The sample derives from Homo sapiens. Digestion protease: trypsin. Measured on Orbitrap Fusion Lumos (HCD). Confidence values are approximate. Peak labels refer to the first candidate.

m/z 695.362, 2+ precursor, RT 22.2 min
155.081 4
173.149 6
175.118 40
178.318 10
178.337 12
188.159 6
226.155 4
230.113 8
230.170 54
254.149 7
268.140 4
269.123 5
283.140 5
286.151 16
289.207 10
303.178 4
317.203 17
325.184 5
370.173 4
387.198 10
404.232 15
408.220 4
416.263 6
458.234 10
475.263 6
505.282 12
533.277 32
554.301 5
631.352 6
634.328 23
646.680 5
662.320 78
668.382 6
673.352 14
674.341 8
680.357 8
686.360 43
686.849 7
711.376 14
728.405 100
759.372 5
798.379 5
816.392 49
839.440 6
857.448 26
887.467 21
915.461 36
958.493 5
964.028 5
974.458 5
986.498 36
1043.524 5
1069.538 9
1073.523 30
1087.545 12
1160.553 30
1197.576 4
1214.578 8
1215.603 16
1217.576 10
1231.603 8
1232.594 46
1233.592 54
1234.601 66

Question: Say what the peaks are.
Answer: internal PG at 155.081; y1 at 175.118; internal TQ at 230.113; cleaved tag at 230.170; internal PGV at 254.149; y2-17 at 286.151; a1 at 289.207; y2 at 303.178; b1 at 317.203; y3-17 at 387.198; b2 at 404.232; y4-17 at 458.234; y4 at 475.263; a3 at 505.282; b3 at 533.277; y6 at 631.352; a4 at 634.328; b4 at 662.320; p-18^2 at 686.360; p-17^2 at 686.849; y7-17 at 711.376; y7 at 728.405; b5 at 759.372; b6-18 at 798.379; b6 at 816.392; y8-18 at 839.440; y8 at 857.448; a7 at 887.467; b7 at 915.461; b8 at 986.498; b9-18 at 1069.538; y10 at 1073.523; b9 at 1087.545; b10 at 1215.603

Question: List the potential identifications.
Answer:
* (+229.16)-SSEEPGVATQR (0.99)

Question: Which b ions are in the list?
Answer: b1, b2, b3, b4, b5, b6, b7, b8, b9 and b10.

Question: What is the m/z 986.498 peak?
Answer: The signal at m/z 986.498 corresponds to b8, namely the first 8 residues (SSEEPGVA), charge 1+.

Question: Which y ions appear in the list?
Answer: y1, y2, y4, y6, y7, y8 and y10.

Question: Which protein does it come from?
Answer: Pleckstrin homology-like domain family B member 1 (PHLDB1, Q86UU1), residues 664 to 674.